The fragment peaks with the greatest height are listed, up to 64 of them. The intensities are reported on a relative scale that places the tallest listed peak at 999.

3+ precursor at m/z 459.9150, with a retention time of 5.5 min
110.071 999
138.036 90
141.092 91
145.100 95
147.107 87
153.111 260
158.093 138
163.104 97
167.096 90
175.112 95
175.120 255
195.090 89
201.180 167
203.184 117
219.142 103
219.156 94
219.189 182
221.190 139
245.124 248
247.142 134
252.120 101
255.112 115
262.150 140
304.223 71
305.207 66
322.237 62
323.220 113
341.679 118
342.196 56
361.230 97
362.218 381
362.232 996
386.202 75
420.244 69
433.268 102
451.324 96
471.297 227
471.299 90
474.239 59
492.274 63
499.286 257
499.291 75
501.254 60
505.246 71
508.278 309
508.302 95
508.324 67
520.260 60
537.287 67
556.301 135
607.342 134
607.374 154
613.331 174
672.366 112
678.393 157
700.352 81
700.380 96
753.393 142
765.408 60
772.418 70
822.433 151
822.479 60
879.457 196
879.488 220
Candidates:
- [iTRAQ8plex]-GHGGSAVFVSR (0.99)
Modifications: an iTRAQ 8-plex tag on the N-terminus
Molecular formula: C53[13C]7H96N19[15N]O17
Intensity explained: 48%
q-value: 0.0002
Measured neutral mass: 1376.723 Da
Order taken from the database: F8-V9
Marked peaks:
- H immonium, 110.071
- y1-NH3, 158.093
- y1, 175.120
- y2-NH3, 245.124
- int. VF, 247.142
- y2, 262.150
- b5-H2O 2+, 341.679
- b1, 362.232
- b6 2+, 386.202
- a2, 471.299
- b2, 499.291
- y4, 508.278
- b4, 613.331
- a5, 672.366
- y6, 678.393
- b5, 700.380
- b6-H2O, 753.393
- y8, 822.433
- y9, 879.457

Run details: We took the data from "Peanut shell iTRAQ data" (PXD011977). Source organism: Arachis hypogaea. Recorded for this sample: run type: fraction series; material: shell; extract: high-pH reversed-phase peptide fraction; itraq channels: mixed treatment conditions. The digestion used trypsin. Source instrument: TripleTOF 5600.